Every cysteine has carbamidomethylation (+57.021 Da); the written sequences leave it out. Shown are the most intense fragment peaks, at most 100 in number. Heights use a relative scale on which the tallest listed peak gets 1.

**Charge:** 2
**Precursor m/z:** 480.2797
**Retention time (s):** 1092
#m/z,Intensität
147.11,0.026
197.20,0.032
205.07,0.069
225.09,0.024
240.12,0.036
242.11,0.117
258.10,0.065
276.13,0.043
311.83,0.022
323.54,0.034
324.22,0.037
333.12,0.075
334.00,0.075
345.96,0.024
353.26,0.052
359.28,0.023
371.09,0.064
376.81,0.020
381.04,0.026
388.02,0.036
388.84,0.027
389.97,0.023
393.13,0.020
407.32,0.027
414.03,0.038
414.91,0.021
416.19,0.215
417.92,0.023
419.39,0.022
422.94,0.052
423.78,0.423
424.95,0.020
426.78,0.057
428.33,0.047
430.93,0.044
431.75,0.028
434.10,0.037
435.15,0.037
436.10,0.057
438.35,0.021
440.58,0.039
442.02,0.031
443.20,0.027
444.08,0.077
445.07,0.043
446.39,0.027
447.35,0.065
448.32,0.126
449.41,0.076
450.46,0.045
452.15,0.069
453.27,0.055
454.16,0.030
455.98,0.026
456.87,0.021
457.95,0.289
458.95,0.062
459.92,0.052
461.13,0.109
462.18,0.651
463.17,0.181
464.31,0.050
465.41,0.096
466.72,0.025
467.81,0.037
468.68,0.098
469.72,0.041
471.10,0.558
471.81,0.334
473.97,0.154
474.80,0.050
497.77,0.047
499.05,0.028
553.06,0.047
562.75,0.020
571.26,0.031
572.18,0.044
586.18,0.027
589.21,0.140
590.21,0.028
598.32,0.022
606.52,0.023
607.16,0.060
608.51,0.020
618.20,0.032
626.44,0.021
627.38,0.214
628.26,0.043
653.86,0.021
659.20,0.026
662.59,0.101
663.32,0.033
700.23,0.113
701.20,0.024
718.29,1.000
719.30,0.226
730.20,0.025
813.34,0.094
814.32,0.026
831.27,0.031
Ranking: {"LKEQSNIK": "99%"}
PTMs: none | Theoretical neutral mass: 958.5447 Da | Error: +0.1 ppm | Explained intensity: 37% | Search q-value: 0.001 | Organism: Escherichia coli | Neutral mass: 958.545 Da
Ion assignments: y1 (147.11), y4 (461.13), y5 (589.21), y6 (718.29), y7^2+ (423.78), b2 (242.11), b3 (371.09), b5 (586.18), b6 (700.23), b7 (813.34), y5-H2O (571.26), y5-NH3 (572.18), b2-NH3 (225.09), p-H2O^2+ (471.10), y5 iso1 (590.21), y6 iso1 (719.30), b7 iso1 (814.32)

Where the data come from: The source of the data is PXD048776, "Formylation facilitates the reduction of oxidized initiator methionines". The sample is from Escherichia coli. Experimental condition: method: C18 nanoLC, Orbitrap Fusion Lumos, positive mode, DDA CID. The digesting enzyme was trypsin. The data were collected using CID fragmentation. MS2 resolution: low (0.5 m/z tolerance).